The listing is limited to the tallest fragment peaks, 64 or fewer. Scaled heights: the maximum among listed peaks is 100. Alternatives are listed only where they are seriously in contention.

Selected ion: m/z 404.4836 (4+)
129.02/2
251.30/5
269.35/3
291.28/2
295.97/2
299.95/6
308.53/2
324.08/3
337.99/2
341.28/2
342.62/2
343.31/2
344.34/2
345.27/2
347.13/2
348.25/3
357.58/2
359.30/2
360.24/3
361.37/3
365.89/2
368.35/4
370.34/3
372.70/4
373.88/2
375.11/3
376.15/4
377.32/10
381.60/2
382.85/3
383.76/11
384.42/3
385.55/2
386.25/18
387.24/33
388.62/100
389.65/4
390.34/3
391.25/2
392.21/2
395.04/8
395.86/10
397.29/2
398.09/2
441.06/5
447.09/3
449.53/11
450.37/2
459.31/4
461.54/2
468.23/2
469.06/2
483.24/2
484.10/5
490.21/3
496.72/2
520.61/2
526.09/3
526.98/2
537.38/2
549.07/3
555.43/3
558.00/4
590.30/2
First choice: M(+15.99)EELAKPAIDILKK
Confidence: more likely than not
Other possibilities: none found
Fragment assignments: y3 = 388.62 | y8²⁺ = 449.53 | y3+i = 389.65

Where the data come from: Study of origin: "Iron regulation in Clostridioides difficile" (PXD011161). This one is from Clostridioides difficile 050-P50-2011. Sample details: material: cells (cytoplasmic proteome); genotype: wild type; treatment: low iron; dose: 0.2 µM iron; time: exponential growth phase; medium: Clostridium difficile minimal medium (CDMM). The peptides come from proteins digested with trypsin. Acquired on LTQ Orbitrap Elite with CID. Fragment tolerance: 0.5 m/z.